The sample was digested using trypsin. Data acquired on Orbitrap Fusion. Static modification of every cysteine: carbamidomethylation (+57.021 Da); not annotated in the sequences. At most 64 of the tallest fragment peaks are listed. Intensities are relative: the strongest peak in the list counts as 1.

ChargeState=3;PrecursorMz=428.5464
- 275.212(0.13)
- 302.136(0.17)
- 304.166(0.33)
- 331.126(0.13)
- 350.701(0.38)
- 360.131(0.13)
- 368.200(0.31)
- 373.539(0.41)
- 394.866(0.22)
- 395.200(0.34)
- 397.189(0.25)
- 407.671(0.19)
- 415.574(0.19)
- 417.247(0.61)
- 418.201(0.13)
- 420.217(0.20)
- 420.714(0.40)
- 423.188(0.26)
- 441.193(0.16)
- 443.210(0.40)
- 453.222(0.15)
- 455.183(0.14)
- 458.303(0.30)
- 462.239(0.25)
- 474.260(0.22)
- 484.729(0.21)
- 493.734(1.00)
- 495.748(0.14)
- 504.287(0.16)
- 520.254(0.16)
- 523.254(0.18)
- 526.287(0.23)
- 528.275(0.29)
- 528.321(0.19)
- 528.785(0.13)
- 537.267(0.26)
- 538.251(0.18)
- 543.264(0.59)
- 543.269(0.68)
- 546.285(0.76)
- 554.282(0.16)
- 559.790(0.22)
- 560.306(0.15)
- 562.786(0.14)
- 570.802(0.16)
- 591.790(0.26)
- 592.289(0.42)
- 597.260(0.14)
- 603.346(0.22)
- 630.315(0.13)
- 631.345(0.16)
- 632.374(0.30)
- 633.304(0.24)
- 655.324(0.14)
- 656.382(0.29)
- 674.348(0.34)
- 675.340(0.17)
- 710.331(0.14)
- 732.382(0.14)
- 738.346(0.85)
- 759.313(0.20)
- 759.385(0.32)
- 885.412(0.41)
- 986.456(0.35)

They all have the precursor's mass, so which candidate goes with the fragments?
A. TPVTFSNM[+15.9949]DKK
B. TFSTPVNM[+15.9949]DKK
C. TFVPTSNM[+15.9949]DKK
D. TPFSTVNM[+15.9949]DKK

TPVTFSNM[+15.9949]DKK, candidate A.

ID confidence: secure
Interpreted peaks:
* 275.212 = y2
* 537.267 = y4
* 738.346 = y6
* 885.412 = y7
* 443.210 = y7^2+
* 986.456 = y8
* 493.734 = y8^2+
* 543.269 = y9^2+
* 591.790 = y10^2+
* 394.866 = y10^3+
* 546.285 = b5
* 633.304 = y5-18
* 674.348 = y6-64
* 484.729 = y8-18^2+
* 528.275 = b5-18